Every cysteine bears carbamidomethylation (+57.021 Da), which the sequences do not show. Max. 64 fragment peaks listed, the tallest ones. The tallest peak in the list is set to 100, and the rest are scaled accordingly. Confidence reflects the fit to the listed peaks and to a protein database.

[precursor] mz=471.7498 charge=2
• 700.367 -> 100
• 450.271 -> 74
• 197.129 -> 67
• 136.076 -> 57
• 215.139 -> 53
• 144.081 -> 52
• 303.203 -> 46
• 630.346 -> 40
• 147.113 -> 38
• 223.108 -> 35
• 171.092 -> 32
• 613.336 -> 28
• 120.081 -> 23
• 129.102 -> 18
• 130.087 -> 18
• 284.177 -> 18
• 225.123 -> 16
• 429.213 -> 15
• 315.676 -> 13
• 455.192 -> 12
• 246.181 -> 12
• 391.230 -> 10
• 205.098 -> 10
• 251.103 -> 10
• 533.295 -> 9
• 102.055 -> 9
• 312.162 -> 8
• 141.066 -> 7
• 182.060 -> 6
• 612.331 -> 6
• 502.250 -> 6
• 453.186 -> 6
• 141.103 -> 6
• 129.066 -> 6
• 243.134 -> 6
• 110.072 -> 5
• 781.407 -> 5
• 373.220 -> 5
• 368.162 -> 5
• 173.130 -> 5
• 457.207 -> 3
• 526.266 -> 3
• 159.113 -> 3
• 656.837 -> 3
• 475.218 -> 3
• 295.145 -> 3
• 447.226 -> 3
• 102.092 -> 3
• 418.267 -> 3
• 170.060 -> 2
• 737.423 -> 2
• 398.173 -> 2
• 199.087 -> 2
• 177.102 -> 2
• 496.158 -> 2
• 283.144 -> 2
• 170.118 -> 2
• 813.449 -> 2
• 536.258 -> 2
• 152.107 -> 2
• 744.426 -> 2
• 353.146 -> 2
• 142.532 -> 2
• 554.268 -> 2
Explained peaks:
147.11	y1
246.18	y2
303.20	y3
450.27	y4
613.34	y5
700.37	y6
813.45	y7
243.13	b2
129.10	y1-H2O
130.09	y1-NH3
225.12	b2-H2O
475.22	b4-H2O
102.06	a1
215.14	a2
177.10	int(FG-CO)
205.10	int(FG)
223.11	int(SY-CO)
251.10	int(SY)
368.16	int(YFG)
398.17	int(SYF)
455.19	int(SYFG)
120.08	imm. F
136.08	imm. Y
Peptide candidates:
1) ELSYFGVK	99%
Modifications: none | Precursor mass error: -0.8 ppm | Explained intensity: 61% | Bond coverage: 7 of 7 | Source protein: Retinol dehydrogenase 16 (RDH16, O75452) | Species: Homo sapiens | Stretches of unproven order: none

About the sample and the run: Material from Homo sapiens was analysed. Experimental condition: method: Q Exactive, LC-MS/MS. The protease used was trypsin. Fragmentation type: HCD.